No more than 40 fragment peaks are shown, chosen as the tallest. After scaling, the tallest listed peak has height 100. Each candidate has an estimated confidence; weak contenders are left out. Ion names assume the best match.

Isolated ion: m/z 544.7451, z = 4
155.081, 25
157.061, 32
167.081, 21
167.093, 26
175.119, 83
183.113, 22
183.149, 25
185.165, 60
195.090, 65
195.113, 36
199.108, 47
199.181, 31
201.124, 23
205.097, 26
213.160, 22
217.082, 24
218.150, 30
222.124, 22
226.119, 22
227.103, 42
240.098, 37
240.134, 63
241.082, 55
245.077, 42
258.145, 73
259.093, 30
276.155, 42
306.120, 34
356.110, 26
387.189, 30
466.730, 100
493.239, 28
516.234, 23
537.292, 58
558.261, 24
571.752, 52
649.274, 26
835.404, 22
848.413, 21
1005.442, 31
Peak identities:
| m/z | ion |
|---|---|
| 276.155 | y2 |
| 649.274 | y5 |
| 195.090 | b2 |
| 571.752 | b9(2+) |
| 258.145 | y2-H2O |
| 387.189 | y3-H2O |
| 516.234 | y4-H2O |
| 306.120 | b3-H2O |
| 167.093 | a2 |
Putative peptide: HGEWRPSYEKQEDEEEK (90%)
Formula: C93H134N26O35; Error: +0.4 ppm; Explained intensity: 25%; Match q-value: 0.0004; Residues the ladder does not order: H1-G2, E3-E9, K10-E12, D13-E15, E16-K17

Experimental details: The digest was prepared with trypsin. Fragmentation = HCD.